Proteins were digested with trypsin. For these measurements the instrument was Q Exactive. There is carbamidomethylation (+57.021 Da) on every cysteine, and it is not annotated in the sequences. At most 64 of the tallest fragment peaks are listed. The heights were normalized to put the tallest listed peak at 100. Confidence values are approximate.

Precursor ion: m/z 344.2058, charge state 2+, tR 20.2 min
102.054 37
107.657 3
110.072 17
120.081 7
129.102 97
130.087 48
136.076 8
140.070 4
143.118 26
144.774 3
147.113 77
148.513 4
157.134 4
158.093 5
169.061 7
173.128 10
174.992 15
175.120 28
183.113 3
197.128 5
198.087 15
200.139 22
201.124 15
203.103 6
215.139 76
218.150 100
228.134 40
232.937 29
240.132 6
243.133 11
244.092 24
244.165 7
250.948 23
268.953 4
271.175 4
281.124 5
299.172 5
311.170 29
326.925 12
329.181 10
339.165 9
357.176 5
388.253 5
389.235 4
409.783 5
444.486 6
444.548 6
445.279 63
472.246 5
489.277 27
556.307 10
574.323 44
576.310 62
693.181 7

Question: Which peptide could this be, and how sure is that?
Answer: LEGGIAK, 99%

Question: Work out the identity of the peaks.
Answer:
y1: 147.113
y2: 218.150
y4: 388.253
y5: 445.279
y6: 574.323
b2: 243.133
b4: 357.176
y1-H2O: 129.102
y1-NH3: 130.087
y2-H2O: 200.139
y2-NH3: 201.124
y6-H2O: 556.307
b4-H2O: 339.165
a2: 215.139
a4: 329.181
internal GGI: 228.134
internal EGG: 244.092
internal GGIA: 299.172
E immonium: 102.054